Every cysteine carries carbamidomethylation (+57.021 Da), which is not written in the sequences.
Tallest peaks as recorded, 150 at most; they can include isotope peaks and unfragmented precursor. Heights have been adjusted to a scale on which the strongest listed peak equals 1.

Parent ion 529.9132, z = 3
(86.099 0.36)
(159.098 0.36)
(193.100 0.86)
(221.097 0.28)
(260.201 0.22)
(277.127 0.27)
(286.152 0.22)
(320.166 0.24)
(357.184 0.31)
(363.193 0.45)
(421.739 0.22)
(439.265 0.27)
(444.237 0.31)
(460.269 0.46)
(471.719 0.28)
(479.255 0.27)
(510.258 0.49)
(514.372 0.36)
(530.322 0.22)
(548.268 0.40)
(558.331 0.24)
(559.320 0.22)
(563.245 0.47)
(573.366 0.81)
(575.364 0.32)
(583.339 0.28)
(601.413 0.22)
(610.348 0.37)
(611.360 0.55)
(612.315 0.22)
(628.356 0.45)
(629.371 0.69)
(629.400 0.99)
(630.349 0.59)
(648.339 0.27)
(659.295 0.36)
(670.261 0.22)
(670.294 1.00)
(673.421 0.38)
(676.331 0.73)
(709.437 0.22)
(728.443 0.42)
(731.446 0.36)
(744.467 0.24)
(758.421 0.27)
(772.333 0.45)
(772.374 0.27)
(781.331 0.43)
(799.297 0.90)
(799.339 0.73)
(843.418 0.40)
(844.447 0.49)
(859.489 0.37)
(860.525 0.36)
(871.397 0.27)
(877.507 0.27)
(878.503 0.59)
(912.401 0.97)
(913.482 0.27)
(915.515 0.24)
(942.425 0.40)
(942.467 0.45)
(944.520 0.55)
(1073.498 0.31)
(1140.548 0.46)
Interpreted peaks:
  670.294 y(5)
  912.401 y(7)
  193.100 a(2)
  799.339 y(6)
  676.331 b(6)
  510.258 y(4)
  563.245 b(5)
  1140.548 y(9)
  363.193 y(3)
  781.331 y(6)-H2O
  86.099 L/I immonium
  659.295 b(6)-NH3
  221.097 b(2)
  772.374 b(7)-NH3
  648.339 a(6)
  320.166 b(3)
ID: GYVQDLLECFSEK (confidence 0.99)
Modifications: only the fixed ones
Monoisotopic mass: 1586.7287 Da
Error: -6.8 ppm
Protein: PAX3- and PAX7-binding protein 1 (PAXBP1, Q9Y5B6)
Organism: Homo sapiens
Residues the ladder does not order: G1-Y2, S11-K13

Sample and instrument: In terms of species, the sample is from Homo sapiens. The digestion used trypsin. These spectra were measured on TripleTOF 5600.